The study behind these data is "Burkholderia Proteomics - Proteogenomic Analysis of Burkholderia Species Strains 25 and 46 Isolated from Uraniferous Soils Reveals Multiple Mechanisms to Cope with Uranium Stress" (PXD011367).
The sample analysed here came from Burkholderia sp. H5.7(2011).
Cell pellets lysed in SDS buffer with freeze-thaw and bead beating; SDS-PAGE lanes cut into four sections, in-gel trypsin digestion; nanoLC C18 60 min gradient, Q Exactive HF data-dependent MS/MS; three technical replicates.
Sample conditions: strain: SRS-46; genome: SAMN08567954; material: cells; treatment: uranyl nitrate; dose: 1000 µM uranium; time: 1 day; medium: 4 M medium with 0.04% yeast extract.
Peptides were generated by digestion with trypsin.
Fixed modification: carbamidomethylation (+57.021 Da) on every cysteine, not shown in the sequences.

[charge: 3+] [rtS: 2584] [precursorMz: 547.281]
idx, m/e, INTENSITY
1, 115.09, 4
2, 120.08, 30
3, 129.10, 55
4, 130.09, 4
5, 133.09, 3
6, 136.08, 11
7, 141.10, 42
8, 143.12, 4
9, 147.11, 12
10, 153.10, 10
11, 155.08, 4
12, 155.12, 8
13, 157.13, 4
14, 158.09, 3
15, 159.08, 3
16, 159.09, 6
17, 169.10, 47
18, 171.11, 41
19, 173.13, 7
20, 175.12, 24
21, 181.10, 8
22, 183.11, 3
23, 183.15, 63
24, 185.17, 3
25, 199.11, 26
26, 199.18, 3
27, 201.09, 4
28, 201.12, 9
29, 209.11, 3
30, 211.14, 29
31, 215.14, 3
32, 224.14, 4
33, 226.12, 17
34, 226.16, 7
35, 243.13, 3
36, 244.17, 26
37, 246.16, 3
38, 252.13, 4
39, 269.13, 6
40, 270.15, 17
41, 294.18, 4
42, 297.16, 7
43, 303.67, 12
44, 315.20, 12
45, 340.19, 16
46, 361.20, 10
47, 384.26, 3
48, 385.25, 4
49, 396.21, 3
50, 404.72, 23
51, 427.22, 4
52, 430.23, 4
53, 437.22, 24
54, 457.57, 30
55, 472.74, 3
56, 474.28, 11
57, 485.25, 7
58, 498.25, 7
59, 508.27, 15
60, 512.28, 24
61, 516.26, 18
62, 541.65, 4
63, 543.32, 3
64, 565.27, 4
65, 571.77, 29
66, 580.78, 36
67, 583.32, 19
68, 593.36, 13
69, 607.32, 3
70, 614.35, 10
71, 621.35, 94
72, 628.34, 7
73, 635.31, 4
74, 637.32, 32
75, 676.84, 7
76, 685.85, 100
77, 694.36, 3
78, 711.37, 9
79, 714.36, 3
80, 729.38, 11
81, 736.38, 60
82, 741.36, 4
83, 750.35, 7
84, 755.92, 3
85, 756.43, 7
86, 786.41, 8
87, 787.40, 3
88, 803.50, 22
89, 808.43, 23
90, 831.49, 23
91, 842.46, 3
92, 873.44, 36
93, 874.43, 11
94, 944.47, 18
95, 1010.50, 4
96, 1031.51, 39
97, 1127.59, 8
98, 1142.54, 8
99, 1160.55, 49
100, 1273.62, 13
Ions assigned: -
Suggested sequence: unidentified